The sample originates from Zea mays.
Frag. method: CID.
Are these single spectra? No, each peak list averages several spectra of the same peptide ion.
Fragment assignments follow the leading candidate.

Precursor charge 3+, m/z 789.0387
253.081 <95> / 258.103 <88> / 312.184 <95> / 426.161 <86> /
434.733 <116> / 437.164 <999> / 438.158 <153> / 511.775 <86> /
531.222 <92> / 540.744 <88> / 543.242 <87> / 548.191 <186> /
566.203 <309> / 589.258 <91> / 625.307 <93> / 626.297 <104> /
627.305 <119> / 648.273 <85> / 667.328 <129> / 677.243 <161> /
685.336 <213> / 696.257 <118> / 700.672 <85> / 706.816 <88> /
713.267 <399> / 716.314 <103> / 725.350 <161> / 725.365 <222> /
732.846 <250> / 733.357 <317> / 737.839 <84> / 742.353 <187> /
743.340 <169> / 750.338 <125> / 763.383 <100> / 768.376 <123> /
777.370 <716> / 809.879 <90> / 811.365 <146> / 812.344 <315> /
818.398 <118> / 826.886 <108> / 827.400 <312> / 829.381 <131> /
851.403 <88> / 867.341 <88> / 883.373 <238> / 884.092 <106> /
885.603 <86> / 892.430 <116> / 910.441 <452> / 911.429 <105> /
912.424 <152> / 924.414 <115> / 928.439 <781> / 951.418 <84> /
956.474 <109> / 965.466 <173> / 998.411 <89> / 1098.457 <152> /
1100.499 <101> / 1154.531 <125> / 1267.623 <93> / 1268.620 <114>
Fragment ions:
  253.081 y2 +SM[+15.9949]
  437.164 y4 +PS
  566.203 y5 +E
  713.267 y6 +F
  812.344 y7 +V
  883.373 y8 +A
  1098.457 y10 +TN
  742.353 b6
  829.381 b7 +S
  928.439 b8 +V
  1154.531 b10 +PE
  1267.623 b11 +I
  777.370 b14(2+) +TNA
  826.886 b15(2+) +V
  1100.499 b20(2+)
  548.191 y5-H2O
  811.365 b7-H2O
  910.441 b8-H2O
  911.429 b8-NH3
  625.307 b11-H2O(2+)
  732.846 b13-H2O(2+)
  733.357 b13-NH3(2+)
  768.376 b14-H2O(2+)
  818.398 b15-NH3(2+)
  258.103 internal EQ
  626.297 internal PEITNA
  1268.620 b11 13C
First choice: AYHEQLSVPEITNAVFEPSSM[+15.9949] (0.99)
PTMs: oxidation on M21 | Chemical formula: C104H157N25O36S | Calculated mass: 2364.0944 Da | Order taken from the database: A1-L6, P9-E10, T12-N13, P18-S19